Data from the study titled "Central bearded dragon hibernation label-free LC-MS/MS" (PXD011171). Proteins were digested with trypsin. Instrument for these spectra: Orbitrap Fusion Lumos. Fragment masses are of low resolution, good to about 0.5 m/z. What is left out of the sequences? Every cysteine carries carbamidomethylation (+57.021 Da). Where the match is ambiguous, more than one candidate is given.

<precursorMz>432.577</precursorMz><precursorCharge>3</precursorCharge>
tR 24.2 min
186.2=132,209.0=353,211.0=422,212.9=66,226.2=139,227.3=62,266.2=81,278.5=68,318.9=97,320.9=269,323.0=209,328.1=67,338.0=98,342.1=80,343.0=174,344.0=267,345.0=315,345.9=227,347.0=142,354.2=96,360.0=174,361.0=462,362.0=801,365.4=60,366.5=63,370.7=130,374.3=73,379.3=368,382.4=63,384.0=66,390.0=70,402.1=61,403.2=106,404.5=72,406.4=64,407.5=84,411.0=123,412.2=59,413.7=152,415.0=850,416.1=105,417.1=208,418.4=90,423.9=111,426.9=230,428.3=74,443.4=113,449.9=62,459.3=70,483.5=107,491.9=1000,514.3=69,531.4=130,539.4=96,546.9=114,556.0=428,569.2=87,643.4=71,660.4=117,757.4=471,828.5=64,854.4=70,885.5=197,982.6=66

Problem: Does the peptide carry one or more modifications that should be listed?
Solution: Modifications to report: none.

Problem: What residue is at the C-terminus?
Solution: Lysine, written K.

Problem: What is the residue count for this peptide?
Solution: It has 12 residues.

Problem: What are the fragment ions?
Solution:
| m/z | ion |
|---|---|
| 186.2 | b2+ |
| 266.2 | y4++ |
| 318.9 | b7++ |
| 374.3 | b8-H2O++ |
| 379.3 | y6++ |
| 413.7 | y11+++ |
| 415.0 | y7++ |
| 426.9 | precursor-H2O+++ |
| 443.4 | y8++ |
| 491.9 | y9++ |
| 514.3 | y4-NH3+ |
| 531.4 | y4+ |
| 539.4 | b6+ |
| 546.9 | y10-H2O++ |
| 556.0 | y10++ |
| 643.4 | y5-NH3+ |
| 660.4 | y5+ |
| 757.4 | y6+ |
| 828.5 | y7+ |
| 885.5 | y8+ |
| 982.6 | y9+ |

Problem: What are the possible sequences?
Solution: GKKPGAPENRNK
Probability correct: 99%

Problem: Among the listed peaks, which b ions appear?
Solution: b2, b6 and b7.